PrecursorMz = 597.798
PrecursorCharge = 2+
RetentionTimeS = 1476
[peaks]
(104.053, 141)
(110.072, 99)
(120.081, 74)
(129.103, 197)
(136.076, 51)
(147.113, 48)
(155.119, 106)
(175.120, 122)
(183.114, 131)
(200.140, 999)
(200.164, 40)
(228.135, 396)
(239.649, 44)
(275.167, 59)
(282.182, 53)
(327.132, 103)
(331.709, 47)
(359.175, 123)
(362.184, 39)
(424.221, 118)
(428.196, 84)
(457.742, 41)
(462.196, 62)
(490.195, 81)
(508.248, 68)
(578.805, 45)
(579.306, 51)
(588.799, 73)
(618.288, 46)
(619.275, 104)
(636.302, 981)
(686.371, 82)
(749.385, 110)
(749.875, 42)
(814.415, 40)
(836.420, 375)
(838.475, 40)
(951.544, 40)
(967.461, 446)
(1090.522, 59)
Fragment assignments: 147.113 = y1; 424.221 = y3; 636.302 = y5; 749.385 = y6; 836.420 = y7; 967.461 = y8; 228.135 = b2; 359.175 = b3; 129.103 = y1-H2O; 618.288 = y5-H2O; 619.275 = y5-NH3; 428.196 = b4-H2O; 200.140 = a2; 588.799 = precursor-H2O²⁺; 327.132 = PDN internal; 490.195 = PDNY internal; 104.053 = immonium M; 136.076 = immonium Y
Shortlist:
1) NLMSIPDNYK: 99%
Modifications: none | Calculated monoisotopic mass: 1193.5751 Da | Cleavages seen: 6 of 9 | Protein: Phosphoserine aminotransferase (serC, A0A8S0XUR1) | Position in protein: 56-65 | Residues whose order the peaks leave open: N1-L2, P6-D7, N8-Y9

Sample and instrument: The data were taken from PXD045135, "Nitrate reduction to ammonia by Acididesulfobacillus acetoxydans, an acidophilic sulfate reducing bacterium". Sampled organism(s): Acididesulfobacillus acetoxydans. Recorded for this sample: strain: DSM 29876; material: cells; medium: anoxic basal medium with glycerol and yeast extract; time: mid-exponential phase; treatment: nitrate as electron acceptor (20 mM nitrate). Peptides were generated by digestion with trypsin. Spectra from Orbitrap Exploris 480, fragmentation method HCD.